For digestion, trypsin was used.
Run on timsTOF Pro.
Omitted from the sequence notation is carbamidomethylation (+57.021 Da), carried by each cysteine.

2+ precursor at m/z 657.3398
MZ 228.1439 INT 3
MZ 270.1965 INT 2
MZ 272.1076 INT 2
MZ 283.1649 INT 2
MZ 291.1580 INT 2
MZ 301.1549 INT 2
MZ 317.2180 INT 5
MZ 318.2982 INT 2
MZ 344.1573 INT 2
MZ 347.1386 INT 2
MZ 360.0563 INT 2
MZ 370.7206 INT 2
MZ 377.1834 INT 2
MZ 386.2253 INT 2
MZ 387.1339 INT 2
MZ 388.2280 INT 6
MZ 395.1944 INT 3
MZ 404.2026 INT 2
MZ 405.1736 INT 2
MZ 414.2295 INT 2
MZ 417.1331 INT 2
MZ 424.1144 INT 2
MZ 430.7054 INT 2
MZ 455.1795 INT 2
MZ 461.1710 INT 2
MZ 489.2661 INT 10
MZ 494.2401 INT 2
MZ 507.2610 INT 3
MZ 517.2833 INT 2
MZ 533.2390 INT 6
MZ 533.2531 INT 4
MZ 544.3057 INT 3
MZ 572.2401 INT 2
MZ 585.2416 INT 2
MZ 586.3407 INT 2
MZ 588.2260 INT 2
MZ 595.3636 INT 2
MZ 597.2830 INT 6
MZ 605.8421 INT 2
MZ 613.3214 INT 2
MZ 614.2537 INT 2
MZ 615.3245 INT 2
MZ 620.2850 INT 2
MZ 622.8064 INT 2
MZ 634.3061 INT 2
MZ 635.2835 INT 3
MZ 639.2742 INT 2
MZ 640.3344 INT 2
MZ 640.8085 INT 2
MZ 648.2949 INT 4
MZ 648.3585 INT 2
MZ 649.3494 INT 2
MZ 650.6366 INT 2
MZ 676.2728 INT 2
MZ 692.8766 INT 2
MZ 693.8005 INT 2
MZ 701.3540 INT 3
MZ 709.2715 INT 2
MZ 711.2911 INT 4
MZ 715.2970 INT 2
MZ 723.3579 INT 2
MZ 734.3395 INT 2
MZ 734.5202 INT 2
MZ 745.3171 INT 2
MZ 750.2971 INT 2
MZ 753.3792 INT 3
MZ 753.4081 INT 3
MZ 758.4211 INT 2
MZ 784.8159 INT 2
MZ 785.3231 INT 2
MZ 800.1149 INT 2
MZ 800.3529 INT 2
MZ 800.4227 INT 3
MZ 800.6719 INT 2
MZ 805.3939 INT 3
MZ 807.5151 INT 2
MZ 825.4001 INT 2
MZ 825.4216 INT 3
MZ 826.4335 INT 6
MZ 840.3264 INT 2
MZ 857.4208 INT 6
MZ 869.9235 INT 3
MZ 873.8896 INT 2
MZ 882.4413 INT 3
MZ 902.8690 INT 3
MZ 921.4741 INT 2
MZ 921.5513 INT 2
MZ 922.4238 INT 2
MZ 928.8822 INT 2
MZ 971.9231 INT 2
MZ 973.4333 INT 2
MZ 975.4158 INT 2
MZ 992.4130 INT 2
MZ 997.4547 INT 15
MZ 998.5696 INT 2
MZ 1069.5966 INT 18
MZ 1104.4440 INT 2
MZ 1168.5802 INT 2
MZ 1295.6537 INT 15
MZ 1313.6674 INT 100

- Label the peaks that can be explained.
  y3+ +LGK 317.2180
y5+ +GD 489.2661
y7+ +PD 701.3540
y8+ +V 800.4227
y10+ +LR 1069.5966
b5+ 613.3214
b7+ +PD 825.4001
b8+ +G 882.4413
b9+ +D 997.4547
y4-H2O+ 414.2295
b7-H2O++ 404.2026
precursor+ 1313.6674

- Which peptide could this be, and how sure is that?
  - EDLRVPDGDLGK, almost certain, 98%

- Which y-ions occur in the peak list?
  y3, y5, y7, y8 and y10.